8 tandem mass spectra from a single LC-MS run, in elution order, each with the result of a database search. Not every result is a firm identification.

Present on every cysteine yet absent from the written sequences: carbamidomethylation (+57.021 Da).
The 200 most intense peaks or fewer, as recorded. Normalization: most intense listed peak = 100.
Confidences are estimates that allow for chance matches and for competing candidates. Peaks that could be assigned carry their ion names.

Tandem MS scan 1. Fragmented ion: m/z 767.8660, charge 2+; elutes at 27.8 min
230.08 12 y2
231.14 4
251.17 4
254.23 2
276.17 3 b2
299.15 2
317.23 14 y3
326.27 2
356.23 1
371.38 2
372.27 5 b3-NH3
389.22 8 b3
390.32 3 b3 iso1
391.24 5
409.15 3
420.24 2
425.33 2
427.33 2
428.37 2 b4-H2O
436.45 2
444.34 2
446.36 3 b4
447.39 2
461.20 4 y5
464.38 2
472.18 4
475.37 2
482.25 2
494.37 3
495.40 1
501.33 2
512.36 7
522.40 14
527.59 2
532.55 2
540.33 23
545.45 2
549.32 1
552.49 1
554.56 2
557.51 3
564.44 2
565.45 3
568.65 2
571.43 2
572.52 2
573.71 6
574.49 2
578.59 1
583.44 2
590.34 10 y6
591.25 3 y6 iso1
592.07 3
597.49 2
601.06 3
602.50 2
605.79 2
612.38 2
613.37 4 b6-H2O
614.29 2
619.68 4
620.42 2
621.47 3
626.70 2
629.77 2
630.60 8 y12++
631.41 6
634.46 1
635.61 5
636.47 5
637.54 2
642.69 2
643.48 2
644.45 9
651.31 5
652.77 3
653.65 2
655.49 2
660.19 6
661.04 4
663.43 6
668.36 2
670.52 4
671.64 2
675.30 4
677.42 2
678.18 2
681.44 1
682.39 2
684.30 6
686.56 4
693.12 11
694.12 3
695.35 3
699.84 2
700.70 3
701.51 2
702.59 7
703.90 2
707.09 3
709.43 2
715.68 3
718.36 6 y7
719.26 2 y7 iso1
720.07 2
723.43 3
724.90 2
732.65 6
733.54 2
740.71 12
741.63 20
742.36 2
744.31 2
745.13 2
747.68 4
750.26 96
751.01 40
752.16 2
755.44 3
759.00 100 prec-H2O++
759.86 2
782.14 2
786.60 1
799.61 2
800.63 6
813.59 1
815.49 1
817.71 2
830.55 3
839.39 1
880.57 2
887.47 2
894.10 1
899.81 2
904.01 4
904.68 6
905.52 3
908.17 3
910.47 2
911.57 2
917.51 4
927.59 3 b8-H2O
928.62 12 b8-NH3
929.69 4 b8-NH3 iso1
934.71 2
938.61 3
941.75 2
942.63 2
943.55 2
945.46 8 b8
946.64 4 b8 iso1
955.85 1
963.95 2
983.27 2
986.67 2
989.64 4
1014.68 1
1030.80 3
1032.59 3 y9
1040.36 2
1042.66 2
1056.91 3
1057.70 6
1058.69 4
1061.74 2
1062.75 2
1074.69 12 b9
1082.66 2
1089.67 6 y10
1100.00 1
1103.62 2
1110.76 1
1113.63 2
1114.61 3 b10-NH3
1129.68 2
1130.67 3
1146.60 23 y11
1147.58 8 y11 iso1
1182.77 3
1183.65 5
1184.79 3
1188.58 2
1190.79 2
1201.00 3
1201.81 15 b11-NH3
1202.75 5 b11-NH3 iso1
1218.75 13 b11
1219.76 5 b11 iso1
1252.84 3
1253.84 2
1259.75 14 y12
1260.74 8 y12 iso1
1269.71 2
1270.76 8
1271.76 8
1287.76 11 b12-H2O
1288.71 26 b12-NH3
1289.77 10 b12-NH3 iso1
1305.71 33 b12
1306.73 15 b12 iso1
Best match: QFIGGKWQEGSSPN
How sure: very strong
PTMs: none; Chemical formula: C68H99N19O22; Calculated mass: 1533.7212 Da; Precursor error: -2.4 ppm; Matched intensity: 40%; Cleavages seen: 9 of 13; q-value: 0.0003

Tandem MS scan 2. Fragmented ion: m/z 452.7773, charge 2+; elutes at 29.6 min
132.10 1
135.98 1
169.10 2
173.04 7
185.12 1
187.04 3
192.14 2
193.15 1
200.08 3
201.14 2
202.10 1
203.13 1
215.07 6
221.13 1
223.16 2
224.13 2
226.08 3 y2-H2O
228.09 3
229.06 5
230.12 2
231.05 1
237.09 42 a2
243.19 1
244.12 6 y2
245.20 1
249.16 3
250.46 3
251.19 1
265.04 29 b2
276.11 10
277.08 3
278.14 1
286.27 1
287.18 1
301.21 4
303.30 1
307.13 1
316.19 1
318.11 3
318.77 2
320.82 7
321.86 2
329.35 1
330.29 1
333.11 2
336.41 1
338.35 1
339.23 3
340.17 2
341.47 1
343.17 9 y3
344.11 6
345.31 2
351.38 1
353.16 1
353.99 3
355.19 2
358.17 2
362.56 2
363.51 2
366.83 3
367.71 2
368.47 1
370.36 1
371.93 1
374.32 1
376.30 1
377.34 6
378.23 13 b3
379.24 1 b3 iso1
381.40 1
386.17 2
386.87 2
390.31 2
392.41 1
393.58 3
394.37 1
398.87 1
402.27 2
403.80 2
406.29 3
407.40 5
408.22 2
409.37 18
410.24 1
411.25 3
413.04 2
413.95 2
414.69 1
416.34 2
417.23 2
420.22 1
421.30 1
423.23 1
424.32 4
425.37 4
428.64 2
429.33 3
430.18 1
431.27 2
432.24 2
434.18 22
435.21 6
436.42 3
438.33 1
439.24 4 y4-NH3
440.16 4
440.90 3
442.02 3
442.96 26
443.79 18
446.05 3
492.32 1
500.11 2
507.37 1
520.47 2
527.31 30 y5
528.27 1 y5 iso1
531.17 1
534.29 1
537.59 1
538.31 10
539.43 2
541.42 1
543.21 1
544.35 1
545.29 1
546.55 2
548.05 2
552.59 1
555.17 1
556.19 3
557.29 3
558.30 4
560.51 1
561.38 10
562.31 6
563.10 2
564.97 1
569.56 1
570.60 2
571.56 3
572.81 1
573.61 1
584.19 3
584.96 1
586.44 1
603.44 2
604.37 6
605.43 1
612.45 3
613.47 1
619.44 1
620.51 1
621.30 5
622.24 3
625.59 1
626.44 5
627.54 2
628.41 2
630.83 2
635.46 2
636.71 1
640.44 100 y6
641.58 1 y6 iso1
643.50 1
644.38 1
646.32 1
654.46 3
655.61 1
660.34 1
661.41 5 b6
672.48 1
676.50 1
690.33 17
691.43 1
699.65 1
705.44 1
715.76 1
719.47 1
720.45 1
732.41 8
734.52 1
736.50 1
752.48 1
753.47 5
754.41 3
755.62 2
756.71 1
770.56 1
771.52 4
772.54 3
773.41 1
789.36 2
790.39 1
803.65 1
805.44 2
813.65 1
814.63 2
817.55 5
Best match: TYIAIVPK
How sure: very strong
PTMs: none; Chemical formula: C44H73N9O11; Calculated mass: 903.5430 Da; Precursor error: -3.2 ppm; Matched intensity: 33%; Cleavages seen: 4 of 7; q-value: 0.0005

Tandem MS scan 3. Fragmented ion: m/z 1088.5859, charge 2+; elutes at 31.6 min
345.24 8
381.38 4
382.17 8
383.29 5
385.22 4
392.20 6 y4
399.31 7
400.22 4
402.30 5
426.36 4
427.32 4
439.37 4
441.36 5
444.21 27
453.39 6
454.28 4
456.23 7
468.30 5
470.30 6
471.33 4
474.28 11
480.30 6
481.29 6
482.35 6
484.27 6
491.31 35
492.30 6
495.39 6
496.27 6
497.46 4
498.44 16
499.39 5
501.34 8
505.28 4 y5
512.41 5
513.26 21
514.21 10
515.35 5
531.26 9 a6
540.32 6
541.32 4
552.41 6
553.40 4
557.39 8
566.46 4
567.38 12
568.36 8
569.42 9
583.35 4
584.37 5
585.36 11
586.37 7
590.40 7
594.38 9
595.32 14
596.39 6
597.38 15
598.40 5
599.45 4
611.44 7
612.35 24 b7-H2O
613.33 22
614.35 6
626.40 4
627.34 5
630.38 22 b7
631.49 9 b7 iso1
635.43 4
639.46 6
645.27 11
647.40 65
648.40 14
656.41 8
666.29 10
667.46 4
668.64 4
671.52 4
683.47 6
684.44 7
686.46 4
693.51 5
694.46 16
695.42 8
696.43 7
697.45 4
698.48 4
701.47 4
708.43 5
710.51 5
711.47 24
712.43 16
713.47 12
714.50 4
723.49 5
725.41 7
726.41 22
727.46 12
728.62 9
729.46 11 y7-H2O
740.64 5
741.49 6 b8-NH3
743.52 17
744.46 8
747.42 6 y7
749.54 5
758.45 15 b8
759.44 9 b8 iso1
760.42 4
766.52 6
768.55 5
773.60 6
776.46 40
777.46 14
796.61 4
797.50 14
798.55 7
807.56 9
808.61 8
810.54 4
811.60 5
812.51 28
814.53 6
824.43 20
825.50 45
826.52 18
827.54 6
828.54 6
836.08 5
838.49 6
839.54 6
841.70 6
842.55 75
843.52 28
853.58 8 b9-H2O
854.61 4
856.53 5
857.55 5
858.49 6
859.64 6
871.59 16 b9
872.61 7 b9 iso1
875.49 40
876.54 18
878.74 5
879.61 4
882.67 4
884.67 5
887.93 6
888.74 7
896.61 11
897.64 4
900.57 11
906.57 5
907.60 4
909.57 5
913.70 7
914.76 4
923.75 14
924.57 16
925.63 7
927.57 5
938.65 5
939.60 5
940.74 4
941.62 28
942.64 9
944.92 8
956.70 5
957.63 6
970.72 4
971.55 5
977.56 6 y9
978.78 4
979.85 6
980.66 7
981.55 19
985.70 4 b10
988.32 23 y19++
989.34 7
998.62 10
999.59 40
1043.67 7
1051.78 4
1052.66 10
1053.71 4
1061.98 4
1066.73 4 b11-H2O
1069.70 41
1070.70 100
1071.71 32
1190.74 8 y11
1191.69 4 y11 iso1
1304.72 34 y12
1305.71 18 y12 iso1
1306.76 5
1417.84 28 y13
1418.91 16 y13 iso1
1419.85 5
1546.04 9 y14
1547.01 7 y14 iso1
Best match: SISLGTAKINVNTENQISSAK as its M+1 isotope
How sure: moderate
Could also be: SISLGTAKIN[+0.9840]VNTENQISSAK (very weak)

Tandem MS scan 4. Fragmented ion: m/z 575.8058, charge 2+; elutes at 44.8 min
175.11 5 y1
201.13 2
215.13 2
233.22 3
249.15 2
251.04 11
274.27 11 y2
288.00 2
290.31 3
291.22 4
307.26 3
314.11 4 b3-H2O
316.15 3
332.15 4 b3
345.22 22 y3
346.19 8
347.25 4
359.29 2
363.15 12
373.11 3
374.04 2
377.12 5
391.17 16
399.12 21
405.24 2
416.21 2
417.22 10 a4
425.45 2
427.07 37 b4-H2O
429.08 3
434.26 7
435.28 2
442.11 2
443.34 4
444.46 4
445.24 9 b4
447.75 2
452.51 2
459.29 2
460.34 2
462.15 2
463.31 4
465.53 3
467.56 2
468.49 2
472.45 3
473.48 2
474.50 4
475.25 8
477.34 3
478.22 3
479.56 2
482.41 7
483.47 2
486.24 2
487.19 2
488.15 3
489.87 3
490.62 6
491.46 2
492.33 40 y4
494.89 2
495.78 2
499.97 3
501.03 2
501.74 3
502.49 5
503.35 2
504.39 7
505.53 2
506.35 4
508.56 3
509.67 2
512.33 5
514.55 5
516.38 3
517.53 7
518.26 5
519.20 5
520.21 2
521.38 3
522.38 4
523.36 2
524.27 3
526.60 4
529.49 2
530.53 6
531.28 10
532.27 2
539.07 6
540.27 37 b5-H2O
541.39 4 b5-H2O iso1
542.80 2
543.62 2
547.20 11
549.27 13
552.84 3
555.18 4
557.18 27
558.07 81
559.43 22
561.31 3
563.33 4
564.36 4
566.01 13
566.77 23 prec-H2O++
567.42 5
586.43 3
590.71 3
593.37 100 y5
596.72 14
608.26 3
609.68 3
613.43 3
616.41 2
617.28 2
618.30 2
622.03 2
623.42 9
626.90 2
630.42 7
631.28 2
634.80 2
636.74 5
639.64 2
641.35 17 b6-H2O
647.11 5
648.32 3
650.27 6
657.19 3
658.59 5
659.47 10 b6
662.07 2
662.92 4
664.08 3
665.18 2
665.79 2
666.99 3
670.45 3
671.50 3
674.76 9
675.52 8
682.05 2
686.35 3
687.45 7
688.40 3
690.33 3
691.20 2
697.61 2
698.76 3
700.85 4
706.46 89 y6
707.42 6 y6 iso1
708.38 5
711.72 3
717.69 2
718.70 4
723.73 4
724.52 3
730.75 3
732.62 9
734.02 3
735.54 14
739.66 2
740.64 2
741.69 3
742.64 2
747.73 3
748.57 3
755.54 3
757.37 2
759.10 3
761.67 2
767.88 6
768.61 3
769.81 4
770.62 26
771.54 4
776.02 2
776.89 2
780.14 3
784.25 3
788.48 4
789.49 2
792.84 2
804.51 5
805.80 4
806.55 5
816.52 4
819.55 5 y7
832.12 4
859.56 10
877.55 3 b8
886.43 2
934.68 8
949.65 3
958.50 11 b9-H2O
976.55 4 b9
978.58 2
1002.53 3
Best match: ESDILTFAVR
How sure: very strong
PTMs: none; Chemical formula: C51H83N13O17; Calculated mass: 1149.6030 Da; Precursor error: -5.2 ppm; Matched intensity: 34%; Cleavages seen: 7 of 9; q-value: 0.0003

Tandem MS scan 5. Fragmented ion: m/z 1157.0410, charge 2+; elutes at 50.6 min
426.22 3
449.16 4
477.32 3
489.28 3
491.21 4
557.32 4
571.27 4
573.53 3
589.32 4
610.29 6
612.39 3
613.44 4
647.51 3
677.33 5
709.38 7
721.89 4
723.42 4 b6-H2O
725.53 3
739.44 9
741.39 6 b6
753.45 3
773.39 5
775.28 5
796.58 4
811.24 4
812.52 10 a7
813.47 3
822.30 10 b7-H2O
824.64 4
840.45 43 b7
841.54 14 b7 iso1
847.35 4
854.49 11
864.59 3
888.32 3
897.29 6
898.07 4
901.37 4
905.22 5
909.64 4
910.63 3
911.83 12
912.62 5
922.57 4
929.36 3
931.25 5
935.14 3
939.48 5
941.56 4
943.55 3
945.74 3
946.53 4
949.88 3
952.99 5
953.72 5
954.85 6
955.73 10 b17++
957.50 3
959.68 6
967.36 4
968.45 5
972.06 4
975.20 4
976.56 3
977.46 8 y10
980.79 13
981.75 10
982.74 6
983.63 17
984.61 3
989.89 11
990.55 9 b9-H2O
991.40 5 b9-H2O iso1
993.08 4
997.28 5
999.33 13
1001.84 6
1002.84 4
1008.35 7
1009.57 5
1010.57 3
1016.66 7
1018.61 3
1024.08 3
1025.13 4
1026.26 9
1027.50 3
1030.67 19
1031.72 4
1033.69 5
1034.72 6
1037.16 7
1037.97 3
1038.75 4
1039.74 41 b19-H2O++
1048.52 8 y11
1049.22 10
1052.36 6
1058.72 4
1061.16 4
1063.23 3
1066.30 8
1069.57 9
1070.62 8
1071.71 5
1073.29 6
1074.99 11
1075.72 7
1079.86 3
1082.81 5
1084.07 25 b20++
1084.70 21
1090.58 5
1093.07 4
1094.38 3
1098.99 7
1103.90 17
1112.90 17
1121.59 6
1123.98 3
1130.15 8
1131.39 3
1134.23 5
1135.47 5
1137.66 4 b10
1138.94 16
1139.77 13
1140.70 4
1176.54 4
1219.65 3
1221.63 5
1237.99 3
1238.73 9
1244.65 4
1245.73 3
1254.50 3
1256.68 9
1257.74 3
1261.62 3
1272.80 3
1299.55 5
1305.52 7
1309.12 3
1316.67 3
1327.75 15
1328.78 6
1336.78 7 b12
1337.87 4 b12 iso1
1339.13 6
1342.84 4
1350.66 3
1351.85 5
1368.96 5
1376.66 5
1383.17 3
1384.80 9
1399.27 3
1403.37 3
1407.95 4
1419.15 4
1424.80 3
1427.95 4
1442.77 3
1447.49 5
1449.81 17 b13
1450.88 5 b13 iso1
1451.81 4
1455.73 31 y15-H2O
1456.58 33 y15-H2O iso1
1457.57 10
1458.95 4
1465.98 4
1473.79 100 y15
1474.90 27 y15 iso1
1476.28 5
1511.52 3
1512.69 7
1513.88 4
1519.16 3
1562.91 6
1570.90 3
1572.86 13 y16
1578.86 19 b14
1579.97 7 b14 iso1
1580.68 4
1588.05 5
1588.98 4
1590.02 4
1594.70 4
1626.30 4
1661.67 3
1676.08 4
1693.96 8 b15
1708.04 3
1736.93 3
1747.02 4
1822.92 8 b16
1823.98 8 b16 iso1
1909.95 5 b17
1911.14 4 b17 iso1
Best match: DLGYEYVPAEKALQ[+0.9840]DESSVAGA
How sure: very strong
PTMs: deamidation on Q14; Chemical formula: C101H153N23O39; Calculated mass: 2312.0696 Da; Precursor error: -0.9 ppm; Matched intensity: 35%; Cleavages seen: 11 of 21; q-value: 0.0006

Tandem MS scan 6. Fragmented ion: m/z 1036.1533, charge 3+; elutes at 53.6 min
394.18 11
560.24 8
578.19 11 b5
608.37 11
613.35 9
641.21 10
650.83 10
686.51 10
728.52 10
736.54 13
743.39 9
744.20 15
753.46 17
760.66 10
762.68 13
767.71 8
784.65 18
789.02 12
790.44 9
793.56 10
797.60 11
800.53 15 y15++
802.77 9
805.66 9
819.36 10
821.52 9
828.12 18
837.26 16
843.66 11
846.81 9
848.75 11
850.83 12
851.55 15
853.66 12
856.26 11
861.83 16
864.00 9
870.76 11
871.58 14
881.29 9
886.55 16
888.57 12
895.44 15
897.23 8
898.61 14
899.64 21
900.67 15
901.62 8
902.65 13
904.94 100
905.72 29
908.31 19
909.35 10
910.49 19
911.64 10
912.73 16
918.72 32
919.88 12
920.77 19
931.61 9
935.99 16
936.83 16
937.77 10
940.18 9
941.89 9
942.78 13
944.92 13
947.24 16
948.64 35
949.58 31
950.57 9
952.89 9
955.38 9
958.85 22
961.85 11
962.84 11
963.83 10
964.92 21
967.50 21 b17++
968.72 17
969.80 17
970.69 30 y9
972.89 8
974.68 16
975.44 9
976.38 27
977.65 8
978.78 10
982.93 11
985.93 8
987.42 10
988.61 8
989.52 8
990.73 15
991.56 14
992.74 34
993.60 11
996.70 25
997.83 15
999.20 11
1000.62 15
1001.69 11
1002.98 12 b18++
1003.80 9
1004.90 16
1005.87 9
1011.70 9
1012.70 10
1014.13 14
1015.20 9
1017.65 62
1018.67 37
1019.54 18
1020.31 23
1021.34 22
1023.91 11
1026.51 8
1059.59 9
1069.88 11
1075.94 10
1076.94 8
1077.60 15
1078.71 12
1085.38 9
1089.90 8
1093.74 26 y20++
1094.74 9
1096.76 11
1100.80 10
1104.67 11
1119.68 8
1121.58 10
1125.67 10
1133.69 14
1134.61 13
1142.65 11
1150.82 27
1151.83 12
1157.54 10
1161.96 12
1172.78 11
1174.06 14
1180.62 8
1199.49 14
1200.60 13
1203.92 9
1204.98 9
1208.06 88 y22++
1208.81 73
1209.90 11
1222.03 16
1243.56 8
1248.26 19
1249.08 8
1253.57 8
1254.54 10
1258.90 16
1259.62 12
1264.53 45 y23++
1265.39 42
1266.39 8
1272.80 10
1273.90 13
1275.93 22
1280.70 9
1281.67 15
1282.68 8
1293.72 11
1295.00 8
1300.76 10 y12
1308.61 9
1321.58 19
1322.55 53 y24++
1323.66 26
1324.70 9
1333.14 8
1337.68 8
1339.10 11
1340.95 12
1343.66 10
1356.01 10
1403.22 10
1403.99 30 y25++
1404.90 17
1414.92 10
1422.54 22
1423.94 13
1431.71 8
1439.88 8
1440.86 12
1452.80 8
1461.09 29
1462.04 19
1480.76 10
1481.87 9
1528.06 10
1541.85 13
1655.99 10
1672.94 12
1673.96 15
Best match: LADYDINDEQLDTIADKAMAN[+0.9840]GTFGQFK as its M+1 isotope
How sure: strong
PTMs: deamidation on N21; Chemical formula: C135H205N33O49S; Calculated mass: 3104.4285 Da; Matched intensity: 11%; Cleavages seen: 10 of 27

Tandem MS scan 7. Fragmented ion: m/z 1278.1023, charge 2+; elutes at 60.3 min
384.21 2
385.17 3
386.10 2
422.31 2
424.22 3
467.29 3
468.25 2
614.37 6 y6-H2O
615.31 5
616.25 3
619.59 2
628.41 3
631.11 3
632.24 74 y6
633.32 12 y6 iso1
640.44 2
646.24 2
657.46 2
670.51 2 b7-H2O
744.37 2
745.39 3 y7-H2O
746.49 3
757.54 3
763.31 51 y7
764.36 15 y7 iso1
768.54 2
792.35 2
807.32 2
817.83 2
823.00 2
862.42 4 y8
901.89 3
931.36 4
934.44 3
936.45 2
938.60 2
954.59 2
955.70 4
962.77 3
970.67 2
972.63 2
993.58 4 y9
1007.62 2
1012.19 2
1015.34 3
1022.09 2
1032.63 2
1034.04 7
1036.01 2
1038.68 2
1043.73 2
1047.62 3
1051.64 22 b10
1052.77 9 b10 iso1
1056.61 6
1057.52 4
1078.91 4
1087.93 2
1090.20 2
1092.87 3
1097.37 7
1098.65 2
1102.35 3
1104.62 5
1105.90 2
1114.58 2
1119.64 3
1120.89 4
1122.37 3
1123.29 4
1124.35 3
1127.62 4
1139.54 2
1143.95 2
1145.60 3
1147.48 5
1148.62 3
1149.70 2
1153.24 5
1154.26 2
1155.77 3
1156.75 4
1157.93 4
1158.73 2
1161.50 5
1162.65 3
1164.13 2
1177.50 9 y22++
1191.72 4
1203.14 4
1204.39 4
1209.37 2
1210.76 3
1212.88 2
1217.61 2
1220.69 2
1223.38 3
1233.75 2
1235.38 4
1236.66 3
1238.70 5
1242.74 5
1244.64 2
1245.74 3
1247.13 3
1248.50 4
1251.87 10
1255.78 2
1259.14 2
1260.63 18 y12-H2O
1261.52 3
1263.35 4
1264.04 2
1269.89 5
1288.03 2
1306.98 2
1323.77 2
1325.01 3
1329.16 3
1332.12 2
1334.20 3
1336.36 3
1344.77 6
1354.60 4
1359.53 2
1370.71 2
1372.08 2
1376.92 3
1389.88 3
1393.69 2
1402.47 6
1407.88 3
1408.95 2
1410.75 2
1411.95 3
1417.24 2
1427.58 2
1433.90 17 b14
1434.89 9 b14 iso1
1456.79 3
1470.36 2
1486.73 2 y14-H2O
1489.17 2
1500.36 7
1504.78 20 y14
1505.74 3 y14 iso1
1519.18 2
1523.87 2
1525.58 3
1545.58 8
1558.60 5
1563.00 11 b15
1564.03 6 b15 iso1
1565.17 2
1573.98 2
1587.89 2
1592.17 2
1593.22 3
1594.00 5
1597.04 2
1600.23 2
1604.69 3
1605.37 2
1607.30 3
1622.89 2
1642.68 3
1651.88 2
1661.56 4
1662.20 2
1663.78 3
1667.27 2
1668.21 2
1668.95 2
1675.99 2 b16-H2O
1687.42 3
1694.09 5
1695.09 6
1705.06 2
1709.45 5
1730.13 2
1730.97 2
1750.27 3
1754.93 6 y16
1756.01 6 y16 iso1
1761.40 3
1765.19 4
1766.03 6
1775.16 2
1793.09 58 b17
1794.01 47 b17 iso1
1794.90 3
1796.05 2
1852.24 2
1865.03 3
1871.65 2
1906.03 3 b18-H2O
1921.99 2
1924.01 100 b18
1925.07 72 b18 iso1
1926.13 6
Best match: TTDVTGIIHLPEGVEMVMPGDNTE
How sure: very strong
PTMs: none; Chemical formula: C108H175N27O40S2; Calculated mass: 2554.1931 Da; Precursor error: -1.2 ppm; Matched intensity: 54%; Cleavages seen: 8 of 23; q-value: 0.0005

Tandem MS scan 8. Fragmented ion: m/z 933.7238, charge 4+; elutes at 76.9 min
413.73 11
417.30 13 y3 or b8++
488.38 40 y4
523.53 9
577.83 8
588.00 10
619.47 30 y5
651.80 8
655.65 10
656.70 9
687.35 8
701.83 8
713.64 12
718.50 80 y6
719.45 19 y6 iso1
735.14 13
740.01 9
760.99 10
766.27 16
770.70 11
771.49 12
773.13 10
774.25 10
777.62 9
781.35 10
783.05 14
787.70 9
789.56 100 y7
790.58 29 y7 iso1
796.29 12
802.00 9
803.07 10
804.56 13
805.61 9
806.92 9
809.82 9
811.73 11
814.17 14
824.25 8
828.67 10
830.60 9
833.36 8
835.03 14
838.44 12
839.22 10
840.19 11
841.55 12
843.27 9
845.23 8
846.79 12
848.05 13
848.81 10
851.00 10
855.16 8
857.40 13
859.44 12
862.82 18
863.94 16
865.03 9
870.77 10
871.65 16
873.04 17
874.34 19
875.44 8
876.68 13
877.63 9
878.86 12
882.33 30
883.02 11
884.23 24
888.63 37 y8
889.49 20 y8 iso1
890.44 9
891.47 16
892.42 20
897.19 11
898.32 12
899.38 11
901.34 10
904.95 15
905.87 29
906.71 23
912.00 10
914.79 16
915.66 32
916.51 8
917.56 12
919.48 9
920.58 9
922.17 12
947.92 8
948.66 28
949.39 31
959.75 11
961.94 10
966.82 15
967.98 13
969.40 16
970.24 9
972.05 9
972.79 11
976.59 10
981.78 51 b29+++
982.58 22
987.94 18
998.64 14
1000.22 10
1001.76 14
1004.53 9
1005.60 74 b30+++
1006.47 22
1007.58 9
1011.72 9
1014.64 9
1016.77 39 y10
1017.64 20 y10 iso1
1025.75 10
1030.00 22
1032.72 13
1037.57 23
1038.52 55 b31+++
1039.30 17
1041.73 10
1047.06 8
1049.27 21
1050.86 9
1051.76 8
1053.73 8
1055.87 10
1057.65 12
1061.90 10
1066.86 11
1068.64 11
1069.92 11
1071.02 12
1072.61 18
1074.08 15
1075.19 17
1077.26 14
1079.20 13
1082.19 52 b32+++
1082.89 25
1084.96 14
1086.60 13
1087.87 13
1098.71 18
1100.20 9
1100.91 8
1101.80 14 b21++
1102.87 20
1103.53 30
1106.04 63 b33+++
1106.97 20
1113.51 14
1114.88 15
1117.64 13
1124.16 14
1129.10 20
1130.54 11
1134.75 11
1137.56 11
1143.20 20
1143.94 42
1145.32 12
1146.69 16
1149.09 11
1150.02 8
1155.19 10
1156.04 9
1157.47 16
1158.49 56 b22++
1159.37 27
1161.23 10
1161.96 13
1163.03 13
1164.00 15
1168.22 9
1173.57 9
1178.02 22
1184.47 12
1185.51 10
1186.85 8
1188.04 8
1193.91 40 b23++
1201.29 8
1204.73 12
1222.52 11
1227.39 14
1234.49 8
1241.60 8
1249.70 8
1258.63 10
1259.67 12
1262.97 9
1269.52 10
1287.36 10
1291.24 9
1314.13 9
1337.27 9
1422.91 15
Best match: GMAEMQKGGVIMDVINAEQAKIAEEAGAVAVMALER as its M+1 isotope
How sure: very weak
Could also be: GMAEMQKGGVIMDVIN[+0.9840]AEQAKIAEEAGAVAVMALER (very weak); GMAEMQ[+0.9840]KGGVIMDVINAEQAKIAEEAGAVAVMALER (very weak); GMAEMQKGGVIMDVINAEQ[+0.9840]AKIAEEAGAVAVMALER (very weak)

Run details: Species sampled: Bacillus subtilis subsp. subtilis str. 168. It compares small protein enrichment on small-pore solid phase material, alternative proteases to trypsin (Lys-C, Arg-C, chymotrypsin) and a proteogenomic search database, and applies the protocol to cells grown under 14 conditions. Sample details: strain: 168 trp+; material: cells (intracellular proteins); extract: Arg-C digest; method: LTQ Orbitrap Elite, CID. Proteolysis was carried out with trypsin. Fragmentation method: CID. Fragment m/z values are accurate only to about 0.5.